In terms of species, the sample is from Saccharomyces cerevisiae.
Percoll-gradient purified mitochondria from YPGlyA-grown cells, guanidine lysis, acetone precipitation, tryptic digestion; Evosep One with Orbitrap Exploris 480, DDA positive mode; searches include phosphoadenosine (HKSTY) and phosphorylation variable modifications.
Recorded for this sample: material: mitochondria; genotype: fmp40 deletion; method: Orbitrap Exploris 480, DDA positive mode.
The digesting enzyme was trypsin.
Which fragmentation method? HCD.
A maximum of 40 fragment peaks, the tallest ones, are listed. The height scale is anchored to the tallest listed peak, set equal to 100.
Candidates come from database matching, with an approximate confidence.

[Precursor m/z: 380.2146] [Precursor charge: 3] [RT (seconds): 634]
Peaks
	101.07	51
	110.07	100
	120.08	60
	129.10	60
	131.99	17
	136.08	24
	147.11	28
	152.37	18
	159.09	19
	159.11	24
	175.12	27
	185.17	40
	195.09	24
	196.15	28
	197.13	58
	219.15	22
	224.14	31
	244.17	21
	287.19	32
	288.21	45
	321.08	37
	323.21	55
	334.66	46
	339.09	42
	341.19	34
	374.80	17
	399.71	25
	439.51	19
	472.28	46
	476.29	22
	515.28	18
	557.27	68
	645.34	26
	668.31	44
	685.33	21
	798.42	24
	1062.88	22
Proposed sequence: QLVLQSEHGK, secure
Calculated monoisotopic mass: 1137.6142 Da | Matched intensity: 47% | Backbone bonds with an ion: 5 of 9 | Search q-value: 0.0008 | Order taken from the database: Q1-V3, S6-E7, H8-G9
Interpreted peaks: [(147.11, "y_1"), (341.19, "y_3"), (557.27, "y_5"), (685.33, "y_6"), (399.71, "y_7^2+"), (798.42, "b_7"), (129.10, "y_1-18"), (668.31, "y_6-17"), (334.66, "y_6-17^2+"), (224.14, "b_2-18"), (323.21, "b_3-18"), (101.07, "a_1"), (195.09, "internal HG"), (110.07, "immonium H")]